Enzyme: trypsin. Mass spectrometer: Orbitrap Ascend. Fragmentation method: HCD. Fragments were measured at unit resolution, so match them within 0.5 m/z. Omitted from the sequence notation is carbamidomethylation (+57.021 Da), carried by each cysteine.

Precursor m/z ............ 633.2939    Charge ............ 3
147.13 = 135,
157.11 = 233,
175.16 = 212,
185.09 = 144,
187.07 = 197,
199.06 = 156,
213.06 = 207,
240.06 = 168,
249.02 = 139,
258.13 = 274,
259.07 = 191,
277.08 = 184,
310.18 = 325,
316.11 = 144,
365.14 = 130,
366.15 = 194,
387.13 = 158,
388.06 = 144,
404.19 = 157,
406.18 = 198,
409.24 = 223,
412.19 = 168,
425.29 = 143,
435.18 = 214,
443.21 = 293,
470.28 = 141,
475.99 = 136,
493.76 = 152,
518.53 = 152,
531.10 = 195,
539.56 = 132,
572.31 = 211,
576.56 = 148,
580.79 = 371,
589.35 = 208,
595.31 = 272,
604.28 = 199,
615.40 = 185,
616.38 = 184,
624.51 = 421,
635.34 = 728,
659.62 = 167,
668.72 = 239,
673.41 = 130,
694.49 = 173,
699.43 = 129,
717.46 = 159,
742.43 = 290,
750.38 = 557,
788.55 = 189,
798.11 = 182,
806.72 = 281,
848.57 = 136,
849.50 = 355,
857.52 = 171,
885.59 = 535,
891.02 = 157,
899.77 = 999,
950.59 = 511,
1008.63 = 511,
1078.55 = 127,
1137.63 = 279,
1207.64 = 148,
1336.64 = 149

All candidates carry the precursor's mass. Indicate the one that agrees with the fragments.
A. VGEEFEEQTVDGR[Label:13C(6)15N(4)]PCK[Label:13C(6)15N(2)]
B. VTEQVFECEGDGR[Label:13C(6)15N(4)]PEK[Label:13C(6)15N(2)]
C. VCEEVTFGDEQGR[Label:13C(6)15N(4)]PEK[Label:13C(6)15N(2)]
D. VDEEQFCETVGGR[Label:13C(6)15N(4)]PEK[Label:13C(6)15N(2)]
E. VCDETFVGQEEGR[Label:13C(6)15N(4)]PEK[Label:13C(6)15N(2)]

Choice A (VGEEFEEQTVDGR[Label:13C(6)15N(4)]PCK[Label:13C(6)15N(2)]).

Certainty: very strong
Assignments: y3 412.19 | y5 635.34 | y6 750.38 | y7 849.50 | y7^2+ 425.29 | y8 950.59 | y8^2+ 475.99 | y9 1078.55 | y10 1207.64 | y10^2+ 604.28 | y11 1336.64 | y11^2+ 668.72 | y12^2+ 742.43 | y15^2+ 899.77 | b2 157.11 | y15-H2O^2+ 891.02 | a3 258.13